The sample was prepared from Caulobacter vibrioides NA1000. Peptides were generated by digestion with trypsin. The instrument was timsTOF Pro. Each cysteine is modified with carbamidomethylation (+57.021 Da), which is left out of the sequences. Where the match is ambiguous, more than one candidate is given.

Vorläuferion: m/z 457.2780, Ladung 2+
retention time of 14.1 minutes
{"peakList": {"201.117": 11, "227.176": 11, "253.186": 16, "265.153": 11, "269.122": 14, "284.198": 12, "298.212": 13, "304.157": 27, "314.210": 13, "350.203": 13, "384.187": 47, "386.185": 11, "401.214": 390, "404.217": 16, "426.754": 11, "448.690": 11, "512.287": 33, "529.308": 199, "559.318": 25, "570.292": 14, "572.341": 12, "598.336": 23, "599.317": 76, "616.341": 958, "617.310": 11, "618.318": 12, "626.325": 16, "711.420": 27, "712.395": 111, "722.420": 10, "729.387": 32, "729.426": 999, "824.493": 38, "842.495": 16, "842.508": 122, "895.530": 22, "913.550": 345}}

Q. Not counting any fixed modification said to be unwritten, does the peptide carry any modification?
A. None.

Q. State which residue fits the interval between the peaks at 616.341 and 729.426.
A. Observed 113.085, residue mass 113.084, matched to leucine or isoleucine (L/I).

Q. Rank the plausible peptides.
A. ALLSKPER
Probability: 99%
Runners-up: none

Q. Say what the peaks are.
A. 227.18 is internal LL | 298.21 is b(3) | 384.19 is y(3)-NH3 | 401.21 is y(3) | 512.29 is y(4)-NH3 | 529.31 is y(4) | 598.34 is y(5)-H2O | 599.32 is y(5)-NH3 | 616.34 is y(5) | 711.42 is y(6)-H2O | 712.40 is y(6)-NH3 | 729.43 is y(6) | 824.49 is y(7)-H2O | 842.51 is y(7) | 913.55 is parent

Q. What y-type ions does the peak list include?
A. y3, y4, y5, y6 and y7.

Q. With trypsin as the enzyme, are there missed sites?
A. Count: 0.